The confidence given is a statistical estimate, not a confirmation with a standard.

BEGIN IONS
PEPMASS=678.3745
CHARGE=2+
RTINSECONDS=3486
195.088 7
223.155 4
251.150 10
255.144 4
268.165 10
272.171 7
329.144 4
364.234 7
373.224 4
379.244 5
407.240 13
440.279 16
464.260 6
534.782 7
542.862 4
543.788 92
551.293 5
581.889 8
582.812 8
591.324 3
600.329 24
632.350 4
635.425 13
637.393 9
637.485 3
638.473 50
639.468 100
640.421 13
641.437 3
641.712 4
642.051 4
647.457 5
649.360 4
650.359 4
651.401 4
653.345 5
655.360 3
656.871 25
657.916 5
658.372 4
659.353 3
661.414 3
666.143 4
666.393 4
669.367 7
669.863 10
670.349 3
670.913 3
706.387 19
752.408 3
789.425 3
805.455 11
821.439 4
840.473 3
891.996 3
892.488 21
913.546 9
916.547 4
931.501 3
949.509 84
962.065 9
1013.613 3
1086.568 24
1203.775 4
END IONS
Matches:
1. (+43.01)-ILHGSVGYLTPR (99%)
Molecular formula: C61H98N18O17
Theoretical neutral mass: 1354.7357 Da
Precursor error: -0.9 ppm
Taxon: Homo sapiens
Order not fixed by the main ion series: Y8-T10
Labelled peaks: 195.09 = internal HG, 223.16 = internal LH-CO, 251.15 = internal LH, 255.14 = y(2)-NH3, 272.17 = y(2), 379.24 = a(3), 407.24 = b(3), 464.26 = b(4), 534.78 = y(10)-H2O²⁺, 543.79 = y(10)²⁺, 551.29 = b(5), 591.32 = b(11)²⁺, 600.33 = y(11)²⁺, 632.35 = b(6)-H2O, 649.36 = y(5), 650.36 = b(6), 669.37 = precursor-H2O²⁺, 669.86 = precursor-NH3²⁺, 706.39 = y(6), 805.46 = y(7), 892.49 = y(8), 931.50 = y(9)-H2O, 949.51 = y(9), 1086.57 = y(10)

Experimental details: Sample species: Homo sapiens. The sample: strain: BT-474; material: cultured breast cancer cells; extract: full proteome, hydrophilic strong anion exchange fractionation; fraction: 2. Digestion enzyme: trypsin. How were the ions fragmented? By HCD.